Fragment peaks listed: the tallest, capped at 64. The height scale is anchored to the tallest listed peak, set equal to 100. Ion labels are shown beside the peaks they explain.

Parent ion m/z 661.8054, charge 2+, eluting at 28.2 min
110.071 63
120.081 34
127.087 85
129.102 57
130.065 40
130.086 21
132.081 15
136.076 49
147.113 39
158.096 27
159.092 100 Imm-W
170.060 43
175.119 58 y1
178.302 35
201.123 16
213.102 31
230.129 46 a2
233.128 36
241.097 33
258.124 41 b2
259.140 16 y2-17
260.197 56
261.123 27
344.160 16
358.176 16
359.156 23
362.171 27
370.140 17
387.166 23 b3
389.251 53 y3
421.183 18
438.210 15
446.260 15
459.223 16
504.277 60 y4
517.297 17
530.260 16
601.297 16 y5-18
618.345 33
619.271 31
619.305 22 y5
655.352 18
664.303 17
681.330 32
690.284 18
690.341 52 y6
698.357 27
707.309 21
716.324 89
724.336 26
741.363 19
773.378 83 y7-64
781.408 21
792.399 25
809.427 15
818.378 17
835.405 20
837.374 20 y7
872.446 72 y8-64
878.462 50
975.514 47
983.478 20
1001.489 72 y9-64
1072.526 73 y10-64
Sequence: WAEVM[Oxidation]ADDITR
Certainty: very strong
Other possibilities: none found
Formula: C56H87N15O20S
Error: -0.8 ppm
Bond coverage: 8 of 10
Observed mass: 1321.596 Da
Stretches of unproven order: W1-A2, I9-T10

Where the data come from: Taxon: Scylla paramamosain. enzyme=trypsin. Instrument used: Orbitrap Fusion Lumos. Fragmentation used: HCD.